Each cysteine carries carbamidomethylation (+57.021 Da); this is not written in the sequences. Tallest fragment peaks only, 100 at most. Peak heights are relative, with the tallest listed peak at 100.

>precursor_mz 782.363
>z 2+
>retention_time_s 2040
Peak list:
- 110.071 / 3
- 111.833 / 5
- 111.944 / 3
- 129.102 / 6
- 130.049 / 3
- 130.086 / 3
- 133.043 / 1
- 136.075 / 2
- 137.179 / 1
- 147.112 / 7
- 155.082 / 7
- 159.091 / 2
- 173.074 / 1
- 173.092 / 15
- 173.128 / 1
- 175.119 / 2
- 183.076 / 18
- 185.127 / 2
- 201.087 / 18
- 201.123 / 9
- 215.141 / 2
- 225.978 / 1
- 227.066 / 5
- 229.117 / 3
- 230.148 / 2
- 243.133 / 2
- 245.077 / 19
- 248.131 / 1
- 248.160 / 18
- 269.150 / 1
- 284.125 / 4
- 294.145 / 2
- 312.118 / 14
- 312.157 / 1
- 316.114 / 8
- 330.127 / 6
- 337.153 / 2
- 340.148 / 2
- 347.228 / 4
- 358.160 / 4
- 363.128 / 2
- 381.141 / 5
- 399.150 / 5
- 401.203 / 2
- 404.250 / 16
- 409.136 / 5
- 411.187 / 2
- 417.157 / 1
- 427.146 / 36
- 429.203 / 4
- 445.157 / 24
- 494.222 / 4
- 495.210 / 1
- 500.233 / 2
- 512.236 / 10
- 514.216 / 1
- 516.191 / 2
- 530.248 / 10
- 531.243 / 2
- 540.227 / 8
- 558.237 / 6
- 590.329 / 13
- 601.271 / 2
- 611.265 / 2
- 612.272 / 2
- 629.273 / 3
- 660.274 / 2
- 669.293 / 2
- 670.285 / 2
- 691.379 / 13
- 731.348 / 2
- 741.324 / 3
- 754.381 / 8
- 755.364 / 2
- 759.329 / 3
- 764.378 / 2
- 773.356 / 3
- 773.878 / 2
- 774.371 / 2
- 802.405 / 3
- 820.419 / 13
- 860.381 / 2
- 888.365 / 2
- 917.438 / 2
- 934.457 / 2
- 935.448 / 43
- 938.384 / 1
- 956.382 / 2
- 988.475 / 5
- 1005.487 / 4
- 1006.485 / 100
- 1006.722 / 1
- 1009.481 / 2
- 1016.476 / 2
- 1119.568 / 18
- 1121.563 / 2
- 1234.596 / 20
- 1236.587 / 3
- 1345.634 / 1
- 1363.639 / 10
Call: EAEDIAN(deam)ETWGVTK
Conf.: 0.99
Modifications: deamidation on N7
Elemental formula: C67H102N16O27
Calculated mass: 1562.7100 Da
Share of listed intensity explained: 78%
Cleavages seen: 12 of 13
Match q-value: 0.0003
Observed mass: 1562.711 Da
Order not fixed by the main ion series: E1-A2
Identified fragments: 1006.485 y9 | 935.448 y8 | 427.146 b4-H2O | 445.157 b4 | 1234.596 y11 | 245.077 internal ED | 248.160 y2 | 201.087 b2 | 183.076 b2-H2O | 1119.568 y10 | 404.250 y4 | 173.092 a2 | 312.118 b3-H2O | 820.419 y7 | 590.329 y5 | 691.379 y6 | 530.248 a5 | 1363.639 y12 | 201.123 internal VT | 540.227 b5-H2O | 316.114 internal AED | 147.112 y1 | 330.127 b3 | 129.102 y1-H2O | 558.237 b5 | 988.475 y9-H2O | 227.066 internal ED-H2O | 347.228 y3 | 358.160 internal EDI | 802.405 y7-H2O | 629.273 b6 | 773.356 parent-H2O++ | 130.086 y1-NH3 | 229.117 internal DI | 340.148 internal EDI-H2O | 230.148 y2-H2O | 917.438 y8-H2O | 185.127 internal IA | 956.382 b9-H2O | 611.265 b6-H2O | 159.091 imm. W | 173.128 internal VT-CO | 1345.634 y12-H2O

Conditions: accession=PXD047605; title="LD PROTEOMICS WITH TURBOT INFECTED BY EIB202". The sample analysed here came from Scophthalmus maximus. Liver homogenised in sucrose buffer, lipid droplets purified by ultracentrifugation and washing, proteins extracted; 4D label-free LC-MS/MS on Q Exactive HF. Experimental condition: material: liver lipid droplets; time: 48 hours post-injection; treatment: PBS injection (control). Protease: trypsin. MS instrument: Q Exactive HF | fragmentation: HCD.